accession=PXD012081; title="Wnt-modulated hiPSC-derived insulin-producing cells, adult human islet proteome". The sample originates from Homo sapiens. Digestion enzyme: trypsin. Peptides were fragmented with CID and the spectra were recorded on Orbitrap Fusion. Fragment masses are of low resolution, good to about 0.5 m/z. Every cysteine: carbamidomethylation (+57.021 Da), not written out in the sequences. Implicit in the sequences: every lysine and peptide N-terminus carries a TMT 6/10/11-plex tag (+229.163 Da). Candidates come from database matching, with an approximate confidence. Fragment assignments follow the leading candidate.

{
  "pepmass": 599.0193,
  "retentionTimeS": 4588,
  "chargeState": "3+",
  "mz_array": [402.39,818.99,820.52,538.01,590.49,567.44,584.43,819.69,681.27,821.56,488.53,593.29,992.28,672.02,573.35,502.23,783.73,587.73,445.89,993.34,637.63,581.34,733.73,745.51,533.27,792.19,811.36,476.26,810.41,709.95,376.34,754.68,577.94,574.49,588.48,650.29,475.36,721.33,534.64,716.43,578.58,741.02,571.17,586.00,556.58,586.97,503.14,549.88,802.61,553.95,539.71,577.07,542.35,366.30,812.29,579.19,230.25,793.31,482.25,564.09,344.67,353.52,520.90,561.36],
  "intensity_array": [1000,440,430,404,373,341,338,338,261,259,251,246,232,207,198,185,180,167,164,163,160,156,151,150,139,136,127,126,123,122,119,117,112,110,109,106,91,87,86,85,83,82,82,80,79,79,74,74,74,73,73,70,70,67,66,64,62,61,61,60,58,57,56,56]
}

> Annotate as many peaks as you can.
650.29: y6 | 721.33: y7 | 344.67: b2++ | 402.39: b3++ | 445.89: b4++ | 502.23: b5++ | 538.01: b6++ | 573.35: b7++ | 637.63: b9++ | 681.27: b10++ | 754.68: b11++ | 811.36: b12++ | 672.02: b10-H2O++ | 745.51: b11-H2O++

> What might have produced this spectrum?
TKDSLAAGASFLR
Chance of being right: 99%

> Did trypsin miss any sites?
The missed-cleavage count is 1, with no cut after K2.

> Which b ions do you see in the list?
b2, b3, b4, b5, b6, b7, b9, b10, b11 and b12.